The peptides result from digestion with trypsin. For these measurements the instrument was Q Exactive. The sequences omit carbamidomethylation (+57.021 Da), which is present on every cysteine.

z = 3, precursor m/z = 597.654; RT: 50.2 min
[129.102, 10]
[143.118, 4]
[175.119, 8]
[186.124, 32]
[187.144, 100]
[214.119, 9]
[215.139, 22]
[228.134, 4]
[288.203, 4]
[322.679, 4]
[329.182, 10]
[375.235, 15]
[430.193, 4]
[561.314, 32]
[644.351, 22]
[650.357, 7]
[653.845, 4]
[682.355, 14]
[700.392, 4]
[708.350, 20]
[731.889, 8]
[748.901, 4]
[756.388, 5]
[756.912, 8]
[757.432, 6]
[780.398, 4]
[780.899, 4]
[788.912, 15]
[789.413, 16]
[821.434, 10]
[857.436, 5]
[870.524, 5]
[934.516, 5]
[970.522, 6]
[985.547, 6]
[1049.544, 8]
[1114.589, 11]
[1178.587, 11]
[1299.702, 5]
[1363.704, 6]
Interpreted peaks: y1 175.119; y2 288.203; y3 375.235; y4 561.314; y5 708.350; y6 821.434; y7 934.516; y8 1049.544; y9 1178.587; y10^2 653.845; y11 1363.704; y11^2 682.355; y12^2 731.889; y13^2 788.912; b2 215.139; b3 329.182; b8 857.436; b9 970.522; y5-CH4SO 644.351; y6-CH4SO 757.432; y7-CH4SO 870.524; y8-CH4SO 985.547; y9-CH4SO 1114.589; y11-CH4SO 1299.702; y11-CH4SO^2 650.357; y13-CH4SO^2 756.912; y13-NH3^2 780.398; a2 187.144; internal-GK 186.124; internal-NV 214.119; internal-LN 228.134; internal-GKED 430.193; y13-NH3^2+i 780.899; y13^2+i 789.413
Hits:
- TLNVGKEDLLM(+15.99)WSIR: almost certain
Modified residues: oxidation on M11; Chemical formula: C79H131N21O24S; Theoretical neutral mass: 1789.9397 Da; Intensity explained: 94%; Cleavages seen: 13 of 14; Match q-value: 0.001